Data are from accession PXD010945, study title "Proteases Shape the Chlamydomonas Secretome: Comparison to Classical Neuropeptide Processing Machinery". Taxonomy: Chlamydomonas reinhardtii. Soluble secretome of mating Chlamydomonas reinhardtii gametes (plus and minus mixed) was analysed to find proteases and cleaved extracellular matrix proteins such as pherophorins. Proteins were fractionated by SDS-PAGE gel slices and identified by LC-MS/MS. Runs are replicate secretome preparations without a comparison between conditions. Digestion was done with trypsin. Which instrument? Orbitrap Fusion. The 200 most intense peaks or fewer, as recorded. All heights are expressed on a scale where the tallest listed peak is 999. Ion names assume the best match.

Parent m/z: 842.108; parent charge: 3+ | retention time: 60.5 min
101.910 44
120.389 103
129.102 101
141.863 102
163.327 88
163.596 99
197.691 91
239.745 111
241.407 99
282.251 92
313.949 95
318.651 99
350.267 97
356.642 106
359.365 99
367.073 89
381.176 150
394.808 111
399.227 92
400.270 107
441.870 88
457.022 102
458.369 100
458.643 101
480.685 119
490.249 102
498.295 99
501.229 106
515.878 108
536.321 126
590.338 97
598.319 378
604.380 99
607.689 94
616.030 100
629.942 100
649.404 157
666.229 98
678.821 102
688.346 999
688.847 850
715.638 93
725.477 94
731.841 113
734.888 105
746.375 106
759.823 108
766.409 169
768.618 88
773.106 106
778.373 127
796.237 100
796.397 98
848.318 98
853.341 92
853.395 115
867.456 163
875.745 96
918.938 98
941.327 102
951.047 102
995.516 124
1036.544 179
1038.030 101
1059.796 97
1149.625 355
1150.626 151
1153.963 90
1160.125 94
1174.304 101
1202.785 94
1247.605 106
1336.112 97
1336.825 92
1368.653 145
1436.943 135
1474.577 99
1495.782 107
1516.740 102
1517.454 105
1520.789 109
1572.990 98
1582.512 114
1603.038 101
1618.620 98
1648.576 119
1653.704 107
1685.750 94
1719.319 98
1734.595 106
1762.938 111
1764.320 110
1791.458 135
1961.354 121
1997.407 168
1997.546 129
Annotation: y15++ 688.346 | y15++ iso1 688.847 | y6 598.319 | b13 1149.625 | b12 1036.544 | y8 766.409 | y9 867.456 | b13 iso1 1150.626 | int PPAD 381.176 | y11 995.516 | b6 501.229 | y1-H2O 129.102
Best candidate: ATADAAKPPAAALPPADGATPAPPADAK (highly likely, 90%)
PTMs: none
Formula: C111H178N30O37
Backbone bonds with an ion: 7 of 27
Source protein: YbaK/aminoacyl-tRNA synthetase-associated domain-containing protein (CHLRE_10g425950v5, A0A2K3D9I0)
Stretches of unproven order: A1-A6, K7-A12, P14-D17, G18-A19, P21-A22, P23-K28